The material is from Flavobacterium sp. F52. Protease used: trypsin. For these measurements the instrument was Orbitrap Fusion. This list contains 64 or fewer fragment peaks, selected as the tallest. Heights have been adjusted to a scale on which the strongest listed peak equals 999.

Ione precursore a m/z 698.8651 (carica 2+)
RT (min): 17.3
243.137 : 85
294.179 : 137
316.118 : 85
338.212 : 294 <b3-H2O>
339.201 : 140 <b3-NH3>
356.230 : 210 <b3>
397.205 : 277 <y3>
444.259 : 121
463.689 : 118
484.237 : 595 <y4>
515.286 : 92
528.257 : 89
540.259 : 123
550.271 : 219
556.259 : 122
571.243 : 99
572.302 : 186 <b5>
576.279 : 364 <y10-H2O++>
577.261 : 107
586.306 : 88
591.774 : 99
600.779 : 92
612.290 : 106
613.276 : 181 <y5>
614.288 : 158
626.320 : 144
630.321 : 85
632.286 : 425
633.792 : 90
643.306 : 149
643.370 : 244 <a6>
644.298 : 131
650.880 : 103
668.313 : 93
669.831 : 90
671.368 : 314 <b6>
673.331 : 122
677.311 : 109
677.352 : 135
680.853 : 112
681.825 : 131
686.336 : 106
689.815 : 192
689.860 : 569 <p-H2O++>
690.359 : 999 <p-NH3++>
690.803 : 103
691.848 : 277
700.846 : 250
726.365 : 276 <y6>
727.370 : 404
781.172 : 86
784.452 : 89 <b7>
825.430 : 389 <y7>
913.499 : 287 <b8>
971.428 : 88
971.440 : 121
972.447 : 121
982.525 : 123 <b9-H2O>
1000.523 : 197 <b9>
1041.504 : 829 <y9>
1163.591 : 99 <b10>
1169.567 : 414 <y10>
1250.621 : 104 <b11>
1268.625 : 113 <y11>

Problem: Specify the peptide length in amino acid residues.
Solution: 12 residues in total.

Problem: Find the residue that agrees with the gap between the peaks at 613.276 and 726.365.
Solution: With a residue mass of 113.084, leucine or isoleucine (L/I) matches the gap of 113.089.

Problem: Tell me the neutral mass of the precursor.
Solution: 1395.716 Da; that is (m/z − 1.00728) times 2.

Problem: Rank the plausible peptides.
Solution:
1. KVQSEVLESYSK, probability 99%

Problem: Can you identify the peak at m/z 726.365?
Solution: The peak at m/z 726.365 is y6: the last 6 residues (LESYSK), charge 1+.

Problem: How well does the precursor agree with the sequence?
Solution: Since the calculated m/z is 698.8696, the error works out to -6.4 ppm.

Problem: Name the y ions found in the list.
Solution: y3, y4, y5, y6, y7, y9, y10 and y11.